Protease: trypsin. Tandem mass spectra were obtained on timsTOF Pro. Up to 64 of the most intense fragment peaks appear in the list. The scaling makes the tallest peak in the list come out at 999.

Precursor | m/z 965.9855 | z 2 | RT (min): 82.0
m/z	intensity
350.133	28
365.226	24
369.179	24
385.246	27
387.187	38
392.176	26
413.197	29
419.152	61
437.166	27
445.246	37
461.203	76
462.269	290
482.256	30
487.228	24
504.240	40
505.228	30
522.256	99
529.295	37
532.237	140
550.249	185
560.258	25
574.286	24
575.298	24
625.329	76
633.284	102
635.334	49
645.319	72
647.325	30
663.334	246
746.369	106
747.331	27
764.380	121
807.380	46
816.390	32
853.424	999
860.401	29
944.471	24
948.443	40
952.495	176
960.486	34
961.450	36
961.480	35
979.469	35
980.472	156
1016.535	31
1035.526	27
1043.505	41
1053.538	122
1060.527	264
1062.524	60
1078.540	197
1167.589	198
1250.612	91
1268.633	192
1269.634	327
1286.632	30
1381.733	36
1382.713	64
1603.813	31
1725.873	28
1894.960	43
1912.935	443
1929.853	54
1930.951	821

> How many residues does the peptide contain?
Peptide length = 17 residues.

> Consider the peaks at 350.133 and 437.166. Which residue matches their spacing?
The interval measures 87.033 and matches serine (S), residue mass 87.032.

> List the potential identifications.
YDASLITNTVPMYPAFK
Certainty: 0.99

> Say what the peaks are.
y4: 462.27
y5: 625.33
y7: 853.42
y8: 952.50
y9: 1053.54
y10: 1167.59
y11: 1268.63
b3: 350.13
b4: 437.17
b5: 550.25
b6: 663.33
b7: 764.38
b9: 979.47
b10: 1078.54
y4-NH3: 445.25
y9-H2O: 1035.53
y11-H2O: 1250.61
b4-H2O: 419.15
b5-H2O: 532.24
b6-H2O: 645.32
b7-H2O: 746.37
b10-H2O: 1060.53
a5: 522.26
a6: 635.33
precursor: 1930.95
int ASLI: 385.25
int DASL: 387.19

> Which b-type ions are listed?
b3, b4, b5, b6, b7, b9 and b10.

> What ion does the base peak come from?
That peak, m/z 853.424, is y7: the last 7 residues (PMYPAFK), charge 1+.